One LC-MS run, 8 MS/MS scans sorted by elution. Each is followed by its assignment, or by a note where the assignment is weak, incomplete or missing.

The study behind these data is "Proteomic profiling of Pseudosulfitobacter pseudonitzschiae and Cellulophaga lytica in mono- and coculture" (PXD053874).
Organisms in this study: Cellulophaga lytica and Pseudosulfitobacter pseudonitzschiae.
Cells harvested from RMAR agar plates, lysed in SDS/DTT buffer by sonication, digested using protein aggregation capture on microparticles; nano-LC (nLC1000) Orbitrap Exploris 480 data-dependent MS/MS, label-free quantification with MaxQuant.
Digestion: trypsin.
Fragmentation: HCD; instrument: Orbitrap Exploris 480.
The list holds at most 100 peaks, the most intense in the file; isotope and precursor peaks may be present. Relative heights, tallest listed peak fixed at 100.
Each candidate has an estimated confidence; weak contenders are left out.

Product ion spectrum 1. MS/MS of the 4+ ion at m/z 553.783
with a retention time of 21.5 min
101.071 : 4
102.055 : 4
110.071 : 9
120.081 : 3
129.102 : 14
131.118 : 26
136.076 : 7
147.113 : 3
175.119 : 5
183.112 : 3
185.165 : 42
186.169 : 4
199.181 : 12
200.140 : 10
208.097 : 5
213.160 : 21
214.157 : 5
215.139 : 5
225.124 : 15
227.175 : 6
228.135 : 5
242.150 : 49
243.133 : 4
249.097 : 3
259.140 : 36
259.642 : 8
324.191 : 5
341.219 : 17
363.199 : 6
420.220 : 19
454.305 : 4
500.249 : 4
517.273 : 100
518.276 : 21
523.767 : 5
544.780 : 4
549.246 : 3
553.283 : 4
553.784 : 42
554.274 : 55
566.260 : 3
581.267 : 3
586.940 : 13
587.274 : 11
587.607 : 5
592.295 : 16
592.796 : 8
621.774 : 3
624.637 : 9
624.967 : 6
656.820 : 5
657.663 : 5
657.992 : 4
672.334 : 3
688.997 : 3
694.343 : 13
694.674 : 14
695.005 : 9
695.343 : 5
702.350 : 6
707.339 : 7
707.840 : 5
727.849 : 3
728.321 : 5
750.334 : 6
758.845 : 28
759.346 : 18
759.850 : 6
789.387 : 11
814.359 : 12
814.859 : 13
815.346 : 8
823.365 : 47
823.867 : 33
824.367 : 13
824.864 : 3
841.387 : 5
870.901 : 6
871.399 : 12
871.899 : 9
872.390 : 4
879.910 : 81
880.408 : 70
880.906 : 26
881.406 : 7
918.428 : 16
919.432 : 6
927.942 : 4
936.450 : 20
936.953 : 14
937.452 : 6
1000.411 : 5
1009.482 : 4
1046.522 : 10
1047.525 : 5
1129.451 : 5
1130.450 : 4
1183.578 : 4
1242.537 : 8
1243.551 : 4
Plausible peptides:
#1 IQVILECTEHKESGQPGTSR, 90%
Assigned peaks:
ion	m/z
y1	175.119
y3	363.199
y4	420.220
y5	517.273
y5++	259.140
y7	702.350
y8	789.387
y9	918.428
y10	1046.522
y10++	523.767
y11	1183.578
y11++	592.295
y12++	656.820
y13++	707.339
y14++	758.845
y15++	823.365
y15+++	549.246
y16++	879.910
y16+++	586.940
y17++	936.450
y17+++	624.637
y18+++	657.663
b2	242.150
b3	341.219
b4	454.305
y5-NH3	500.249
y14-NH3++	750.334
y15-H2O++	814.359
y15-NH3++	814.859
y16-H2O++	870.901
y16-NH3++	871.399
y17-NH3++	927.942
b2-NH3	225.124
b3-NH3	324.191
a2	214.157
precursor++++	553.784
VI-CO internal	185.165
IL-CO internal	199.181
QV-CO internal	200.140
VI internal	213.160
LE-CO internal	215.139
IL internal	227.175
QV internal	228.135
LE internal	243.133
immonium Q	101.071
immonium E	102.055
immonium H	110.071
VI-CO internal iso1	186.169
y5++ iso1	259.642
y5 iso1	518.276
y16+++ iso1	587.274
y16+++ iso2	587.607
y11++ iso1	592.796
y17+++ iso1	624.967
y18+++ iso1	657.992
y13++ iso1	707.840
y14++ iso1	759.346
y14++ iso2	759.850
y15++ iso1	823.867
y15++ iso2	824.367
y15++ iso3	824.864
y16-NH3++ iso1	871.899
y16++ iso1	880.408
y16++ iso2	880.906
y16++ iso3	881.406
y9 iso1	919.432
y17++ iso1	936.953
y17++ iso2	937.452
y10 iso1	1047.525

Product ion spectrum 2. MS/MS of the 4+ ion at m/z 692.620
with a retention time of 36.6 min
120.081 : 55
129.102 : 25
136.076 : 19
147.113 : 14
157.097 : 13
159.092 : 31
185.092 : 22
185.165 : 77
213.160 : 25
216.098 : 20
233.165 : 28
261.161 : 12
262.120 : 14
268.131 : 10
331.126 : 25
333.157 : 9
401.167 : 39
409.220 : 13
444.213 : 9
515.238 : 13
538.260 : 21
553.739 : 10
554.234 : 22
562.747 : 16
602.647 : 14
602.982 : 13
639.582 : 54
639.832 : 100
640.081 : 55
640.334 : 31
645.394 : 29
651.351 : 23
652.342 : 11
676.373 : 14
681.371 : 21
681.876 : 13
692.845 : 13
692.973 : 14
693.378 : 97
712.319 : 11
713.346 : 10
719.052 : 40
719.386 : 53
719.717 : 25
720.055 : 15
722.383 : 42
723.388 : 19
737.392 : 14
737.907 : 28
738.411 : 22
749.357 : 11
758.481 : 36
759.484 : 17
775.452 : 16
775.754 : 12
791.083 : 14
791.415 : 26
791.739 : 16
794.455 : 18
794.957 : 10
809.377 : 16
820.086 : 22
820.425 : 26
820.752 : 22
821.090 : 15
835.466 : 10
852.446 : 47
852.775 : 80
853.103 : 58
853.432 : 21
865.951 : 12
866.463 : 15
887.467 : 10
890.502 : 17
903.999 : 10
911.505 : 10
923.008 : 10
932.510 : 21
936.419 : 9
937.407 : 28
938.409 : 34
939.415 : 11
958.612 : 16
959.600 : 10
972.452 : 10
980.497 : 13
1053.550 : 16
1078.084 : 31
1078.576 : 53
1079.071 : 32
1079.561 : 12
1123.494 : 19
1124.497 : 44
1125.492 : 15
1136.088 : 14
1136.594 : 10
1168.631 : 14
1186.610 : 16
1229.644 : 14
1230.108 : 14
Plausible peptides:
#1 VIPSTDPVDLEKVADKN[-17.0265]GAIALEFSR, 70%
#2 anything else, 30%
Assigned peaks:
ion	m/z
y3	409.220
y4	538.260
y5	651.351
y6	722.383
y7	835.466
y12++	652.342
y14++	737.392
y16++	865.951
y20++	1078.084
y20+++	719.052
y22+++	791.083
y23++	1229.644
y23+++	820.086
y24+++	852.446
y24++++	639.582
b2	213.160
b8-H2O	791.415
a2	185.165
PSTD internal	401.167
immonium F	120.081
y24++++ iso1	639.832
y24++++ iso2	640.081
y24++++ iso3	640.334
y20+++ iso1	719.386
y20+++ iso2	719.717
y20+++ iso3	720.055
y6 iso1	723.388
y23+++ iso1	820.425
y24+++ iso1	852.775
y24+++ iso2	853.103
y24+++ iso3	853.432
y20++ iso1	1078.576
y20++ iso2	1079.071

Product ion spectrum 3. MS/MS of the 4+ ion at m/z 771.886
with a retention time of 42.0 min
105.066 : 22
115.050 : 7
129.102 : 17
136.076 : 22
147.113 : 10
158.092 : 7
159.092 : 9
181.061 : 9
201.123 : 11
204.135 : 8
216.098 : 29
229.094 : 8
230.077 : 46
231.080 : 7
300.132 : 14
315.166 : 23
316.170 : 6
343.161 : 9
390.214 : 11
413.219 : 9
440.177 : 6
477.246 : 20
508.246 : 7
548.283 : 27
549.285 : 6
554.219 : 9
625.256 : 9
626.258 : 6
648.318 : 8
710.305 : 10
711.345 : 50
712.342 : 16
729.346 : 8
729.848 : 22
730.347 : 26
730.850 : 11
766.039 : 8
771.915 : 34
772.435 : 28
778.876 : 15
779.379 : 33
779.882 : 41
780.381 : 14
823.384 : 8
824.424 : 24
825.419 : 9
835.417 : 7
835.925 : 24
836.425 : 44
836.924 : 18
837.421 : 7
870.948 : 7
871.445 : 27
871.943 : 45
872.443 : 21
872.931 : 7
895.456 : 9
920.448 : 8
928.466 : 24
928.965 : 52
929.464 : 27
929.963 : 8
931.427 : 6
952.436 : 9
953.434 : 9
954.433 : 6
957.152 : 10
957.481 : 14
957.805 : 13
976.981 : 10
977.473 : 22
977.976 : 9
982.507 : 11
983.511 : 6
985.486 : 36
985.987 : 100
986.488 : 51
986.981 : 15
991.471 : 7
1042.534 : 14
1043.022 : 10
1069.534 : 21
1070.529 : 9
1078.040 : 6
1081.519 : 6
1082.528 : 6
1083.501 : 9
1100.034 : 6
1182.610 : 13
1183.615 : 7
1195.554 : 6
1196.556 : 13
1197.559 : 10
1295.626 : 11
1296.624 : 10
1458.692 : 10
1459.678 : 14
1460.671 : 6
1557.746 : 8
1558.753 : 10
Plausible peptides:
#1 SQTSLNHYWNIN[+0.9840]DKSILSSALYASWGK, 50%
#2 SQTSLNHYWNINDKSILSSALYASWGK at M+1, 35%
#3 anything else, 15%
Assigned peaks under the best match:
ion	m/z
y1	147.113
y2	204.135
y3	390.214
y4	477.246
y5	548.283
y6	711.345
y7	824.424
y8	895.456
y9	982.507
y10	1069.534
y11	1182.610
y16++	870.948
y25+++	957.152
b2	216.098
b8	931.427
b12	1459.678
b12++	730.347
y1-H2O	129.102
b18-H2O++	1043.022
b23-H2O++	1295.626
SLN internal	315.166
NIN[+0.9840] internal	343.161
immonium Y	136.076
immonium W	159.092
SLN internal iso1	316.170
y5 iso1	549.285
y6 iso1	712.342
b12++ iso1	730.850
y25+++ iso1	957.481
y9 iso1	983.511
y10 iso1	1070.529
y11 iso1	1183.615
b12 iso1	1460.671

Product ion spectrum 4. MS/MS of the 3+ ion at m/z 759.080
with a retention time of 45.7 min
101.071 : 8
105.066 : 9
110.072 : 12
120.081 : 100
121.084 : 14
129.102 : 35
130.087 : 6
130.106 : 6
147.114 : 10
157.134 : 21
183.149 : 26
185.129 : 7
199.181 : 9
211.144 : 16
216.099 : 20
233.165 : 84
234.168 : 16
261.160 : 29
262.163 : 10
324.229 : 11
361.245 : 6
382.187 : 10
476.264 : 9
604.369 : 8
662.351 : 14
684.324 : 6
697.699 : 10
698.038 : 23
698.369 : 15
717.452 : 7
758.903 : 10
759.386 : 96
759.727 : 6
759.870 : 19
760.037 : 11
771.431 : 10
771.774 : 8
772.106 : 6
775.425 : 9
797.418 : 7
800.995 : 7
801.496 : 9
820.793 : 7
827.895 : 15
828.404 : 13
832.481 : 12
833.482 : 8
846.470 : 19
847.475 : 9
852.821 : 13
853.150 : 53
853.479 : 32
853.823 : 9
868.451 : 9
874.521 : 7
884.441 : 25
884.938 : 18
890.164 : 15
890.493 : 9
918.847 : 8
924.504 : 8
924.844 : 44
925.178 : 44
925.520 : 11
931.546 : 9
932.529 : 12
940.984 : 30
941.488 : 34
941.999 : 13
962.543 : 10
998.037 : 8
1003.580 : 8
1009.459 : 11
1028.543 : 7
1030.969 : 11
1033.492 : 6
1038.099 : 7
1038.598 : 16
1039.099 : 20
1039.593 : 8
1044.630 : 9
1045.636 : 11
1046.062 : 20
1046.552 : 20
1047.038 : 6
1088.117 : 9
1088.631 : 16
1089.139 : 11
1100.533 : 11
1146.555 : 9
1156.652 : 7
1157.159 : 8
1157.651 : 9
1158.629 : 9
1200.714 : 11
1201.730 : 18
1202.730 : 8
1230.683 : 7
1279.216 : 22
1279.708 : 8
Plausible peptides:
#1 AIPILLNEDTDLVALAQTGTGK and a sodium ion in place of a proton (+21.982 Da), position not fixed by the fragments, 40%
#2 anything else, 60%
Assigned peaks:
ion	m/z
y1	147.114
y7	662.351
y8	775.425
y9	846.470
y16++	827.895
y17++	884.441
y18++	940.984
y20++	1046.062
b2	185.129
y1-H2O	129.102
y1-NH3	130.087
a2	157.134
immonium Q	101.071
y1-H2O iso1	130.106
y9 iso1	847.475
y17++ iso1	884.938
y18++ iso1	941.488

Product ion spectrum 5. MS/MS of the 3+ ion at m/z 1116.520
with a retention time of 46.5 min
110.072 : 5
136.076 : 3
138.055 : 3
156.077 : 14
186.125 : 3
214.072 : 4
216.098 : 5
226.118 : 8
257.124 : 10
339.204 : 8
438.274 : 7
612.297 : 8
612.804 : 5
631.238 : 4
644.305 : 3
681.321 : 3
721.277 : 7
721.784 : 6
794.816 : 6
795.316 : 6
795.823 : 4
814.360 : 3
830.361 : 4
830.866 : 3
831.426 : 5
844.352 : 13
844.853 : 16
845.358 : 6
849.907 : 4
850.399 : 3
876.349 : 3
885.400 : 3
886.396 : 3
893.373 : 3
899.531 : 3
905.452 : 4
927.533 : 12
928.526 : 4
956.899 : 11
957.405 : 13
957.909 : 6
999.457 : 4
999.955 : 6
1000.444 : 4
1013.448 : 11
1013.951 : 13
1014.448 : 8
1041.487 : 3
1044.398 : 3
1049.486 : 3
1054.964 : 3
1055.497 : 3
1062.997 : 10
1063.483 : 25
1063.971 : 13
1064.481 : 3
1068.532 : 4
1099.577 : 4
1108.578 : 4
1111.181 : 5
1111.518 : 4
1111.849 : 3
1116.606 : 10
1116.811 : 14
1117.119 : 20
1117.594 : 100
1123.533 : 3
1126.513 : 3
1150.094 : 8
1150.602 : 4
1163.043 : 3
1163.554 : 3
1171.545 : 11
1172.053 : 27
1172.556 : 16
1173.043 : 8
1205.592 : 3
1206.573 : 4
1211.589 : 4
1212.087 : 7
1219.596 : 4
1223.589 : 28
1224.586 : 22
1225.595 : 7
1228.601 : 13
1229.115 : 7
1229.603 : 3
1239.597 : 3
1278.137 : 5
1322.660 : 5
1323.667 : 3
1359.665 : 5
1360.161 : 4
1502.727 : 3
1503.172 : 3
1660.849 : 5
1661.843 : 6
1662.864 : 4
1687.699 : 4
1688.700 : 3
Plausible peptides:
#1 TNENGDYVLPGQDFVPQIVPLQAGEEELTH with a calcium ion in place of two protons (+37.947 Da) (unlocalised), 40%
#2 anything else, 60%
Assigned peaks:
ion	m/z
y1	156.077
y2	257.124
y7	814.360
y8	885.400
y9	1013.448
y11	1223.589
y11++	612.297
y12	1322.660
y15	1660.849
y21++	1171.545
b2	216.098
b6	631.238
b8	893.373
b15	1687.699
y11-H2O	1205.592
y11-NH3	1206.573
y21-NH3++	1163.043
y22-NH3++	1219.596
b8-NH3	876.349
PQI internal	339.204
VPQI internal	438.274
immonium H	110.072
immonium Y	136.076
y11++ iso1	612.804
y9 iso1	1014.448
y21-NH3++ iso1	1163.554
y21++ iso1	1172.053
y21++ iso2	1172.556
y11 iso1	1224.586
y11 iso2	1225.595
y12 iso1	1323.667
y15 iso1	1661.843
b15 iso1	1688.700

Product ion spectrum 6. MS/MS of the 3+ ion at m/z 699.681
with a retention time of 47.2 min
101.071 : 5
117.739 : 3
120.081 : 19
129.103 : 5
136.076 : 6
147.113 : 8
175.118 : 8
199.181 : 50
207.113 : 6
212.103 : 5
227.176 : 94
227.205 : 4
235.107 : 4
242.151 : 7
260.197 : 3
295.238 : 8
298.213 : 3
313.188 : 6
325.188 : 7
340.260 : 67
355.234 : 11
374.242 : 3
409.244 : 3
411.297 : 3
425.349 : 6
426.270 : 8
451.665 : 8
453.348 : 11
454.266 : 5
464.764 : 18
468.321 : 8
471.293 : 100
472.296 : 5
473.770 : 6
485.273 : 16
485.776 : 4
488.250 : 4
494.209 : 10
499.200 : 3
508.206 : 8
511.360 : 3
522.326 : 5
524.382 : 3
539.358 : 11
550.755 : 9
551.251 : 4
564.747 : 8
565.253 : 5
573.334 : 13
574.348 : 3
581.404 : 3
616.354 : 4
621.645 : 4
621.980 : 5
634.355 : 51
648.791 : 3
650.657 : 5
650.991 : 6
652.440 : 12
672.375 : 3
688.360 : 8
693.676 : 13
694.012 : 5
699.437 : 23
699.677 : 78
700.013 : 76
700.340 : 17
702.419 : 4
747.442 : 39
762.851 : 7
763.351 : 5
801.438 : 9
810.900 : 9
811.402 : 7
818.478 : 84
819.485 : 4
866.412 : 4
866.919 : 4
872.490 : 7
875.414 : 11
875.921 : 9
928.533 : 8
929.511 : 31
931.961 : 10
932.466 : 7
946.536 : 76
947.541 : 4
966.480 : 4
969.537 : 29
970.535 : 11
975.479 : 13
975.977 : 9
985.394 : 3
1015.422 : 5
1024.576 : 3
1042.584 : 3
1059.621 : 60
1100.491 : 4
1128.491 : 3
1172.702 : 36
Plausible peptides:
#1 FSIEGNESLIPALDAVVER plus a potassium ion in place of a proton (+37.956 Da), site not determined, 90%
Assigned peaks:
ion	m/z
y1	175.118
y5	573.334
y6	688.360
y7	801.438
y8	872.490
y9	969.537
y9++	485.273
y15++	810.900
y16++	875.414
y17++	931.961
y17+++	621.645
y18++	975.479
y18+++	650.657
b2	235.107
b9	1015.422
b10	1128.491
y16-H2O++	866.412
y18-H2O++	966.480
a2	207.113
precursor-H2O+++	693.676
precursor+++	699.677
immonium F	120.081
y9++ iso1	485.776
y17+++ iso1	621.980
y18+++ iso1	650.991
precursor-H2O+++ iso1	694.012
precursor+++ iso1	700.013
y15++ iso1	811.402
y16-H2O++ iso1	866.919
y16++ iso1	875.921
y17++ iso1	932.466
y9 iso1	970.535
y18++ iso1	975.977

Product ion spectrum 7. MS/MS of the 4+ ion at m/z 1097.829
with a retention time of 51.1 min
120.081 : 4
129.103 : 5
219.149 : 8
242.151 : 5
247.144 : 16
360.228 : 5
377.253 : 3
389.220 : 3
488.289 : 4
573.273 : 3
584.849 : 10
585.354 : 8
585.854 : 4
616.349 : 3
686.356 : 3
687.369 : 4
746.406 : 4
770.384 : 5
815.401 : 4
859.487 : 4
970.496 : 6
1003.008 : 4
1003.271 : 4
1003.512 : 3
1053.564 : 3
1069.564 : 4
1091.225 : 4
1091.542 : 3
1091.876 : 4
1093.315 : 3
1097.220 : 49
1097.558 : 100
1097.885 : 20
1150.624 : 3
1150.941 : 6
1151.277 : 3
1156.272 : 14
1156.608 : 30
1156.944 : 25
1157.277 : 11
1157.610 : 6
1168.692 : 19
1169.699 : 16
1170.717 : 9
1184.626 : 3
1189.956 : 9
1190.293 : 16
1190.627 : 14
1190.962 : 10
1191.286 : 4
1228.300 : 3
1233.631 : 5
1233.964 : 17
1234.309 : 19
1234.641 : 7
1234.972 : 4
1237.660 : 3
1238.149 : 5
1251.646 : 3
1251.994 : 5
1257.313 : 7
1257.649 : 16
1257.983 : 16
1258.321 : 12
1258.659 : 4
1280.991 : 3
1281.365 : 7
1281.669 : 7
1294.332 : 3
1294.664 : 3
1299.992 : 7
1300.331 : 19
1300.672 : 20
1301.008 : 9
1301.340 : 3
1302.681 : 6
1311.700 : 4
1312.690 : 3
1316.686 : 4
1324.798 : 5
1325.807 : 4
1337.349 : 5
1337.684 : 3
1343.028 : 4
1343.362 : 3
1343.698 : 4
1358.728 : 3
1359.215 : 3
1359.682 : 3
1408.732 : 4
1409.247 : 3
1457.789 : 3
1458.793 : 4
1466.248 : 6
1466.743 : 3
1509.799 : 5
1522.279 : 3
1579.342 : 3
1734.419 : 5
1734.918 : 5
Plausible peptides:
#1 VFLQGAAMTPNVLIDALC[+71.0371]NRYEELKNVEIVSIHTEGQAK at M+3, 85%
#2 anything else, 15%
Assigned peaks:
ion	m/z
y7	770.384
y9	970.496
y10	1069.564
y12	1311.700
y26++	1522.279
y30+++	1156.272
y31+++	1189.956
y32+++	1233.631
y33+++	1257.313
y34+++	1280.991
y35+++	1299.992
b2	247.144
b3	360.228
b4	488.289
b6	616.349
b7	687.369
b33+++	1251.646
y1-H2O	129.103
b20-NH3++	1091.542
a2	219.149
FLQ internal	389.220
immonium F	120.081
y30+++ iso1	1156.608
y30+++ iso2	1156.944
y30+++ iso3	1157.277
y31+++ iso1	1190.293
y31+++ iso2	1190.627
y31+++ iso3	1190.962
y32+++ iso1	1233.964
y32+++ iso2	1234.309
y32+++ iso3	1234.641
y33+++ iso1	1257.649
y33+++ iso2	1257.983
y33+++ iso3	1258.321
y35+++ iso1	1300.331
y35+++ iso2	1300.672
y35+++ iso3	1301.008

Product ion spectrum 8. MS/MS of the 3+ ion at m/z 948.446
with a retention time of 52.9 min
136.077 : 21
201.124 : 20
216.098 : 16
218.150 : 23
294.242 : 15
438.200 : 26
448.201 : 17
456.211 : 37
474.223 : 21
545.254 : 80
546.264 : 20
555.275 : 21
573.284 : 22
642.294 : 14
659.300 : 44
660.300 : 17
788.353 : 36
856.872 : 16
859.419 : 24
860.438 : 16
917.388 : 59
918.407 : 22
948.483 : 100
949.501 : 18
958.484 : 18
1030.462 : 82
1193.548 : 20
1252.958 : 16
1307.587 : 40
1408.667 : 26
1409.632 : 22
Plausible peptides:
#1 EVSSAVSQAVSEM[+15.9949]LTNYLEENPDDAK at M+1, 90%
Elemental formula: C118H188N30O49S
Assigned peaks:
ion	m/z
y2	218.150
y4	448.201
y5	545.254
y6	659.300
y7	788.353
y8	917.388
y9	1030.462
y10	1193.548
y11	1307.587
b5	474.223
b6	573.284
b9	859.419
b10	958.484
b5-H2O	456.211
b6-H2O	555.275
a2	201.124
SQ internal	216.098
immonium Y	136.077
y6 iso1	660.300